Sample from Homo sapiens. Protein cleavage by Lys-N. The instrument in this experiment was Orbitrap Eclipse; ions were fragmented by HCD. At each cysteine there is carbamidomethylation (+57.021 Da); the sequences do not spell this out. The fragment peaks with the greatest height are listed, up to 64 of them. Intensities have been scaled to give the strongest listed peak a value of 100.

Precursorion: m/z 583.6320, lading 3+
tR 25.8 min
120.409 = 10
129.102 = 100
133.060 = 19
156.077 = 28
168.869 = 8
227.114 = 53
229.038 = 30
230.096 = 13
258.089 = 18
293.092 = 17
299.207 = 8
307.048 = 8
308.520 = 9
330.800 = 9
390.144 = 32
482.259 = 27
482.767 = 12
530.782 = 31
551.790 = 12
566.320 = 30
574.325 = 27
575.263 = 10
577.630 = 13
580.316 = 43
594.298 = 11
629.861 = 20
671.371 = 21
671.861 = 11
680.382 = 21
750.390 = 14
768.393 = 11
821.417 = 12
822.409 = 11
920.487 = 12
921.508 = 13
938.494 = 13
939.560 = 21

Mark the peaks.
b(10)^2 = 580.316; y(3) = 390.144; b(9)^2 = 530.782; b(8)^2 = 482.259; b(12)-18^2 = 671.371; b(12)^2 = 680.382; b(11)^2 = 629.861; y(1) = 133.060; y(2) = 293.092; precursor-18^3 = 577.630; b(12)-17^2 = 671.861

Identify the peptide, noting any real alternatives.
KRELHGQNPVVTPCN
Est. probability: 99%